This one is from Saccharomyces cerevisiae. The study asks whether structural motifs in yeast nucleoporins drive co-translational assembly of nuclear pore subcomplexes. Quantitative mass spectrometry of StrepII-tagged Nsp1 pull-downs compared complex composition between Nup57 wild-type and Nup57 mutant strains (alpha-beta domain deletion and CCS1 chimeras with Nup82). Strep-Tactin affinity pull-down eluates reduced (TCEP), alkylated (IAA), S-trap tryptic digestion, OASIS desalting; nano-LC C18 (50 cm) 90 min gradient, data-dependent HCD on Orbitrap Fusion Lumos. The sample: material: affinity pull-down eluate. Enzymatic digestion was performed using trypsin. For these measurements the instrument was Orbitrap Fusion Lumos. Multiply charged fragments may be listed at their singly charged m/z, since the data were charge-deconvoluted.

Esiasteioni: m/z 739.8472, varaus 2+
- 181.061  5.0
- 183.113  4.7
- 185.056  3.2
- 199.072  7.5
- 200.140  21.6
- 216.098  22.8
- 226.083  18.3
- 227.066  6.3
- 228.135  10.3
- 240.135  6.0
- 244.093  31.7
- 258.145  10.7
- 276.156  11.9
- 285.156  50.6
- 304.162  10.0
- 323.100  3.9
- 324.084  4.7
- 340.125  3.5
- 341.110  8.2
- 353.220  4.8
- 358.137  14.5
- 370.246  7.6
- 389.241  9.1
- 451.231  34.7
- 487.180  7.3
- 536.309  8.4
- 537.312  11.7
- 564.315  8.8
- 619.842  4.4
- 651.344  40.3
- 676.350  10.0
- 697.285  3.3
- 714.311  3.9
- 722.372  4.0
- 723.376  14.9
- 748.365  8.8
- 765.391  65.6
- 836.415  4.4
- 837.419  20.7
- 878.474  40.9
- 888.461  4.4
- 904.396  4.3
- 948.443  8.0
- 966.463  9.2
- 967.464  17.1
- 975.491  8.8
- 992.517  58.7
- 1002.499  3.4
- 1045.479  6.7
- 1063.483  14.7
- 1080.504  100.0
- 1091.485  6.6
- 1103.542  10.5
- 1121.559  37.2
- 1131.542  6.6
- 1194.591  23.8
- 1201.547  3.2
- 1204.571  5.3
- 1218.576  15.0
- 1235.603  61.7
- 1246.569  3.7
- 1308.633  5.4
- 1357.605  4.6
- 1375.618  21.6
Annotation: {"304.162": "y2+", "451.231": "y3+", "564.315": "y4+", "651.344": "y5+", "765.391": "y6+", "878.474": "y7+", "992.517": "y8+", "1121.559": "y9+", "1235.603": "y10+", "244.093": "b2+", "358.137": "b3+", "487.180": "b4+", "714.311": "b6+", "748.365": "y6-NH3+", "975.491": "y8-NH3+", "1103.542": "y9-H2O+", "1218.576": "y10-NH3+", "226.083": "b2-H2O+", "227.066": "b2-NH3+", "340.125": "b3-H2O+", "341.110": "b3-NH3+", "697.285": "b6-NH3+", "216.098": "a2+", "200.140": "int. NL-CO", "228.135": "int. NL"}
Candidates: {"NENENLNSIFER": "99%"}
Mods: none
Elemental formula: C61H95N19O24
Monoisotopic mass: 1477.6797 Da
Matched intensity: 55%
Backbone bonds with an ion: 9 of 11
Taxon: Saccharomyces cerevisiae
Observed mass: 1477.680 Da